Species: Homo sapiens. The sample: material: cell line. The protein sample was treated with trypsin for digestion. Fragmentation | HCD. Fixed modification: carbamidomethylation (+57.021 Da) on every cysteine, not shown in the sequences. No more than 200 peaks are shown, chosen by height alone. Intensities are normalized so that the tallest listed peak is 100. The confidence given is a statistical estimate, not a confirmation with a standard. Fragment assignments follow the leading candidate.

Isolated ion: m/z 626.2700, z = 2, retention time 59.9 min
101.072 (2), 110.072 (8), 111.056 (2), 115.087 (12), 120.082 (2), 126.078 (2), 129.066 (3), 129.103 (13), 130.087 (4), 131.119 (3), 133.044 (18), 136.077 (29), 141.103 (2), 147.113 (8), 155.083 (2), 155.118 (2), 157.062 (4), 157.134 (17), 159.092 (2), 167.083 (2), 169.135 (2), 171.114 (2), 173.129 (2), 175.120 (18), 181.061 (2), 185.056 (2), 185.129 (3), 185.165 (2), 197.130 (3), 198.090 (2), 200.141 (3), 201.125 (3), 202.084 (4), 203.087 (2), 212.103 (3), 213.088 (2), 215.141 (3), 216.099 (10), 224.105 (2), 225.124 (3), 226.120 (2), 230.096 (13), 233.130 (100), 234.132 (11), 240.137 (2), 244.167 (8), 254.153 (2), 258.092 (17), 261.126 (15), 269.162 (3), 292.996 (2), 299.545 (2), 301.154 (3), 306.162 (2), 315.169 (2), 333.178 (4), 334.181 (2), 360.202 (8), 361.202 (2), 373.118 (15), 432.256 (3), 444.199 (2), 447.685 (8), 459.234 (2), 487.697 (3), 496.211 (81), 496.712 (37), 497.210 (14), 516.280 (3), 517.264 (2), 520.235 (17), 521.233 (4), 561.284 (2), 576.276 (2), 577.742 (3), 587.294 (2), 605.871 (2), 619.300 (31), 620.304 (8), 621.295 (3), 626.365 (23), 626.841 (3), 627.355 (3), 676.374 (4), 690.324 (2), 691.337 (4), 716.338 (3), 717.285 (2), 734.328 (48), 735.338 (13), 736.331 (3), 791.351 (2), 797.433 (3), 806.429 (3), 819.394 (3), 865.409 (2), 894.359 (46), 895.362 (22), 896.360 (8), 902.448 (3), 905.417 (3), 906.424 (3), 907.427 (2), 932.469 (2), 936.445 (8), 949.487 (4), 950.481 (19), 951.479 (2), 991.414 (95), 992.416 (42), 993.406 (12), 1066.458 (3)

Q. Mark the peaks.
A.
mz,ion
175.12,y1
360.20,y3
520.24,y4
619.30,y5
734.33,y6
894.36,y7
447.69,y7++
991.41,y8
496.21,y8++
577.74,y9++
261.13,b2
487.70,y8-NH3++
233.13,a2
230.10,PC-CO internal
258.09,PC internal
373.12,PCD internal
101.07,immonium Q
133.04,immonium C(cam)
136.08,immonium Y
234.13,a2 isotope
361.20,y3 isotope
496.71,y8++ isotope
497.21,y8++ 2nd isotope
620.30,y5 isotope
735.34,y6 isotope
895.36,y7 isotope
896.36,y7 2nd isotope
992.42,y8 isotope

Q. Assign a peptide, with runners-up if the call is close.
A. PYPCDVCGQR
Est. probability: 99%

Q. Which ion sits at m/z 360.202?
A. The peak at m/z 360.202 is y3: the last 3 residues (GQR), charge 1+.